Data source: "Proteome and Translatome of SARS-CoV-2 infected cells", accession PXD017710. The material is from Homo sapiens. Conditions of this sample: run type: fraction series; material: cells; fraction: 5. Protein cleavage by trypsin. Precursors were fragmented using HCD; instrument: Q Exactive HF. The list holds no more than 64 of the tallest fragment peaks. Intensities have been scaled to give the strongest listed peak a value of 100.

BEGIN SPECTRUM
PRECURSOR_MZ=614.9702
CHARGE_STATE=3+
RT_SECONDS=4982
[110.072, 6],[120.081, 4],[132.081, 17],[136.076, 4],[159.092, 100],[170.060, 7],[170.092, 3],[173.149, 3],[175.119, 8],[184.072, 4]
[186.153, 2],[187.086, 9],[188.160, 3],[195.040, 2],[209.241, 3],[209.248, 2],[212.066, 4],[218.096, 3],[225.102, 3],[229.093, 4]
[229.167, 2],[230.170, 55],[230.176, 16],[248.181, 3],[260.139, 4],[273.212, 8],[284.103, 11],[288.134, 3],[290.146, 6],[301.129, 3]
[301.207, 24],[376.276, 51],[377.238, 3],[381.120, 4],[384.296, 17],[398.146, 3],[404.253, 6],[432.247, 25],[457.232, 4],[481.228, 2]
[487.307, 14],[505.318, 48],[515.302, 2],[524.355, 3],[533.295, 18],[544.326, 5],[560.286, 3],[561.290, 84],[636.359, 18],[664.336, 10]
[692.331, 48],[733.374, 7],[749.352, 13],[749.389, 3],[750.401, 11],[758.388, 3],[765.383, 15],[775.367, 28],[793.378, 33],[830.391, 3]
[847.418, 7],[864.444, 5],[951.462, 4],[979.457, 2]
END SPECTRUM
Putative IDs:
1. [+229.1629]-AMEMTWNNMEK[+229.1629] [confident, 99%]
Error: +0.4 ppm
Bond coverage: 10 of 10
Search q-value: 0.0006
Organism: Homo sapiens
Precursor neutral mass: 1841.889 Da
Residues whose order the peaks leave open: none
Fragment annotation: Imm-W (159.092); internal NN (229.093); cleaved tag (230.170); internal TW-CO (260.139); a1 (273.212); internal TW (288.134); internal WN (301.129); b1 (301.207); y1 (376.276); a2 (404.253); b2 (432.247); y2-H2O (487.307); y2 (505.318); a3 (533.295); b3 (561.290); y3 (636.359); a4 (664.336); b4 (692.331); y4-NH3 (733.374); y4 (750.401); a5 (765.383); b5-H2O (775.367); b5 (793.378); y5-NH3 (847.418); y5 (864.444); a6 (951.462); b6 (979.457)